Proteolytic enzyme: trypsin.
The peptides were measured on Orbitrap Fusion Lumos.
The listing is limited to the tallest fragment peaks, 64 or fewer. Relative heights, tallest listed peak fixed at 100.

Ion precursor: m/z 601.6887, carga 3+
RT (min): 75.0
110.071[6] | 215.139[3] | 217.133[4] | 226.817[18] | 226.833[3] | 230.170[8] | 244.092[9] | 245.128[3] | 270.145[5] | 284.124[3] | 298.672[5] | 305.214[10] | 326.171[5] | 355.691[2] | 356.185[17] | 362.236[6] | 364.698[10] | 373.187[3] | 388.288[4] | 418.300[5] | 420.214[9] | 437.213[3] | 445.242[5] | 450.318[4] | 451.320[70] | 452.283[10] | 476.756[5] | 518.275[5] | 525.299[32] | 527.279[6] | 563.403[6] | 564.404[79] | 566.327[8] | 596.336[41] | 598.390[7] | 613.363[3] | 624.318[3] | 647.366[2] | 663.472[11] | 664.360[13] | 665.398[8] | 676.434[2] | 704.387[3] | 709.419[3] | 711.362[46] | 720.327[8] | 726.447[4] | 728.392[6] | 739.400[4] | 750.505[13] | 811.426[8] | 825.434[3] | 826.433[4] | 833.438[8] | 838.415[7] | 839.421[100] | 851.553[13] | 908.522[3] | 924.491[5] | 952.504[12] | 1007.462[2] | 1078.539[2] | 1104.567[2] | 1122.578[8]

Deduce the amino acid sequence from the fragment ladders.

The precursor, m/z 601.6887 with charge state 3+, has neutral mass 1802.044 Da.

y series, read from the C-terminus, beginning at water plus a proton (19.018):
y1 451.320: +432.302 = K(+304.21)
y2 564.404: +113.084 = L/I
y3 663.472: +99.068 = V
y4 750.505: +87.033 = S
y5 851.553: +101.048 = T
How far from the last y ion to MH+? 951.50 = a gap (residues unknown)

Stepping through the b ions from the N-terminus, beginning from a proton (1.007):
b1 362.236: +361.229 = G with the terminal +304.21
b2 525.299: +163.063 = Y
b3 596.336: +71.037 = A
b4 711.362: +115.026 = D
b5 839.421: +128.059 = Q
b6 952.504: +113.083 = L/I

Spectrum assigned to [TMTpro]-GYADQITSVLK[TMTpro] (calc. 1802.043 Da). Note that the steps do not separate L from I.

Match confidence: 99%
Ion assignments:
int IT 215.139
int DQ 244.092
cleaved tag 305.214
b1 362.236
y1 451.320
b2 525.299
y2 564.404
b3 596.336
y3 663.472
b4 711.362
y4 750.505
a5 811.426
b5 839.421
y5 851.553
b6 952.504
b8-H2O 1122.578